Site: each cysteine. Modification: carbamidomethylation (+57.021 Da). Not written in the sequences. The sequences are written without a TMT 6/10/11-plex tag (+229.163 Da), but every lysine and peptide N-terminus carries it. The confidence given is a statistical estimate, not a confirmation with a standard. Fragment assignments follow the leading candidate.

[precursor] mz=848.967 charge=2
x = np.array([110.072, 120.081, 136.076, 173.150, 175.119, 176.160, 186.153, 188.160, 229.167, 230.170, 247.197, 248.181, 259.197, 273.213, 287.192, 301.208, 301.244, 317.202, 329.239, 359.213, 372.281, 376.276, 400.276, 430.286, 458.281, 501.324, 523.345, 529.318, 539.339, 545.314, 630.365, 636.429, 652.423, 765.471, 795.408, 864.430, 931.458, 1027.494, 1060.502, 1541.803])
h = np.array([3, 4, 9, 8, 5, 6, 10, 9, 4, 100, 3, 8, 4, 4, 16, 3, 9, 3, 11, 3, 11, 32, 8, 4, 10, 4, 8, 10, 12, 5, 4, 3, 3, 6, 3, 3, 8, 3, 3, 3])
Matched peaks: 376.276 (y1), 539.339 (y2), 652.423 (y3), 329.239 (b1), 458.281 (b2), 545.314 (b3), 795.408 (b5), 864.430 (b6-H2O), 1027.494 (b7-H2O), 301.244 (a1), 430.286 (a2), 136.076 (immonium Y), 230.170 (tag ion)
Peptide: VESYSSYIYK (firm, 99%)
Modifications: only the fixed ones; Molecular formula: C74[13C]8H123N13[15N]2O23; Share of listed intensity explained: 56%; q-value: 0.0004; Neutral mass: 1695.919 Da

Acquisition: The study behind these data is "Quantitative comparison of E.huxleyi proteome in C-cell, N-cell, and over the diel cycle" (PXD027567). The sample comes from Emiliania huxleyi. Enzyme: trypsin. Recorded with HCD fragmentation (instrument: Q Exactive HF).